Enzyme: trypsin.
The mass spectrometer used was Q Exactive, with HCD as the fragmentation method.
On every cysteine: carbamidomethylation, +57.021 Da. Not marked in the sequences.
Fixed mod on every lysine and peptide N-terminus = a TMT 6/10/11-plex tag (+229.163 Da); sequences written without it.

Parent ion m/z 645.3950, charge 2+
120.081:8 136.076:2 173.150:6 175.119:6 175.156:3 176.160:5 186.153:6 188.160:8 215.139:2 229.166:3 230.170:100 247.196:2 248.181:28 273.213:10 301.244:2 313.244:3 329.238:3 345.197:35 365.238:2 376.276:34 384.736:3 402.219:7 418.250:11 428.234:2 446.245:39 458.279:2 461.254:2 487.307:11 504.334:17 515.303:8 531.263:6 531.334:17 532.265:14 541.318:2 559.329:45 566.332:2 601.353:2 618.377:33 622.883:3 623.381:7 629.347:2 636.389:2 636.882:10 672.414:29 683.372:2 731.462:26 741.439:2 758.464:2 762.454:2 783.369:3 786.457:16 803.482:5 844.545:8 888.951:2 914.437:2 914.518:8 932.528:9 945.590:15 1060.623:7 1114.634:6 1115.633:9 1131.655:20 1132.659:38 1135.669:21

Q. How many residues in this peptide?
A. 7 amino acid residues.

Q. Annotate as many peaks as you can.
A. 215.139: internal TI | 230.170: intact tag | 345.197: b1 | 376.276: y1 | 418.250: a2 | 428.234: b2-H2O | 446.245: b2 | 487.307: y2-NH3 | 504.334: y2 | 531.334: a3 | 541.318: b3-H2O | 559.329: b3 | 601.353: y3-NH3 | 618.377: y3 | 636.389: p-H2O^2+ | 636.882: p-NH3^2+ | 672.414: b4 | 731.462: y4 | 758.464: a5 | 786.457: b5 | 844.545: y5 | 914.518: b6 | 945.590: y6

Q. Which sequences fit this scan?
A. DTIINQK - high, 99%